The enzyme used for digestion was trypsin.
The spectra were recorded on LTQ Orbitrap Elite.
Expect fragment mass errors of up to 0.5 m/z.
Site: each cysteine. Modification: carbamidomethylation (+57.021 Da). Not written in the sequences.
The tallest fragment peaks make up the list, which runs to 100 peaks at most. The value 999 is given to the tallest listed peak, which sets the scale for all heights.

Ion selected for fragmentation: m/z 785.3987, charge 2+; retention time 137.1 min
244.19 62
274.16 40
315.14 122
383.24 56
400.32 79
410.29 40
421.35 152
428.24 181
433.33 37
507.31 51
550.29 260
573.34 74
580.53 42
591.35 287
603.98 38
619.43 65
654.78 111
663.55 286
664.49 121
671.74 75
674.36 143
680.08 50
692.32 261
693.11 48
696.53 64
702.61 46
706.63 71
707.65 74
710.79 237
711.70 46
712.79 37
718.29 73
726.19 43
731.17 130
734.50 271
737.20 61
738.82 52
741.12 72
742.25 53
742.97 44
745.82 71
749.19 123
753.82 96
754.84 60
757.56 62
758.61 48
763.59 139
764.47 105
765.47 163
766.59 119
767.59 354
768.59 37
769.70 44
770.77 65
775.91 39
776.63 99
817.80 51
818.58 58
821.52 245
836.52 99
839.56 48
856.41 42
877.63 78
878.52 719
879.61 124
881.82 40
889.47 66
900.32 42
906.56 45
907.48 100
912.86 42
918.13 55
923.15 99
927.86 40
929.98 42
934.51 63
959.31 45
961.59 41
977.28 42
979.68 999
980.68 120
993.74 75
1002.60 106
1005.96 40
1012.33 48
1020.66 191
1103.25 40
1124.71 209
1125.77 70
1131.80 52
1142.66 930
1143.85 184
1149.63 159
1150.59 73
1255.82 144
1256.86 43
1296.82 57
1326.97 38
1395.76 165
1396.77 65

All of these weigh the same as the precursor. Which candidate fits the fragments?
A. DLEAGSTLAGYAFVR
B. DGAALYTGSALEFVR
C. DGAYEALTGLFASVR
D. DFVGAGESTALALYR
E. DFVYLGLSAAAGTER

B - DGAALYTGSALEFVR.

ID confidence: 0.99
Fragment ions: 244.19 = b3, 274.16 = y2, 315.14 = b4, 400.32 = a5, 410.29 = b5-H2O, 421.35 = y3, 428.24 = b5, 550.29 = y4, 573.34 = b6-H2O, 591.35 = b6, 663.55 = y5, 664.49 = y5 13C, 674.36 = b7-H2O, 692.32 = b7, 734.50 = y6, 776.63 = precursor-H2O(2+), 821.52 = y7, 836.52 = b9, 878.52 = y8, 879.61 = y8 13C, 889.47 = b10-H2O, 907.48 = b10, 961.59 = y9-H2O, 979.68 = y9, 980.68 = y9 13C, 1002.60 = b11-H2O, 1020.66 = b11, 1124.71 = y10-H2O, 1125.77 = y10-H2O 13C, 1142.66 = y10, 1143.85 = y10 13C, 1149.63 = b12, 1150.59 = b12 13C, 1255.82 = y11, 1256.86 = y11 13C, 1296.82 = b13, 1395.76 = b14, 1396.77 = b14 13C